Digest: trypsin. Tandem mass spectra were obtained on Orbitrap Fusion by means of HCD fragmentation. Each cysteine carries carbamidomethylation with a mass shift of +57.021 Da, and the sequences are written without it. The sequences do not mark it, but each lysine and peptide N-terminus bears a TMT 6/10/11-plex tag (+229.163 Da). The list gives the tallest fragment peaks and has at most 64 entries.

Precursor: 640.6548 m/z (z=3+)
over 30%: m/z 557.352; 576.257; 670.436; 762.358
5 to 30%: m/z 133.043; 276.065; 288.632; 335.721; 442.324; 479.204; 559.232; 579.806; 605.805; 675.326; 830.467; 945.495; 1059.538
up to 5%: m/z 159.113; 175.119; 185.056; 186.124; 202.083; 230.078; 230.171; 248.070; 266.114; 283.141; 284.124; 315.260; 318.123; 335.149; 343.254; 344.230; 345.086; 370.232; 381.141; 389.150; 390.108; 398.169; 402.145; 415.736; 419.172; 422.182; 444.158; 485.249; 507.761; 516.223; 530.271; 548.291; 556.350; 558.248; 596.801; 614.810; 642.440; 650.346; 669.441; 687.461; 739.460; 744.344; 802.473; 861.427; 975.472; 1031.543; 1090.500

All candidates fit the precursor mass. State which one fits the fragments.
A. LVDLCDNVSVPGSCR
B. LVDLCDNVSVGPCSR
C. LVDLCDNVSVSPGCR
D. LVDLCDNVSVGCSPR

A, i.e. LVDLCDNVSVPGSCR.

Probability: 99%
Peak assignments: 133.043 immonium C(cam), 175.119 y1, 202.083 internal-DN-CO, 230.078 internal-DN, 230.171 cleaved tag, 248.070 internal-SC, 276.065 internal-CD, 288.632 y5²⁺, 315.260 a1, 318.123 y2-NH3, 335.149 y2, 343.254 b1, 389.150 internal-DLC, 390.108 internal-CDN, 402.145 internal-PGSC, 422.182 y3, 442.324 b2, 479.204 y4, 557.352 b3, 558.248 y5-H2O, 559.232 y5-NH3, 576.257 y5, 642.440 a4, 670.436 b4, 675.326 y6, 744.344 y7-H2O, 762.358 y7, 802.473 a5, 830.467 b5, 861.427 y8, 945.495 b6, 975.472 y9, 1031.543 a7, 1059.538 b7, 1090.500 y10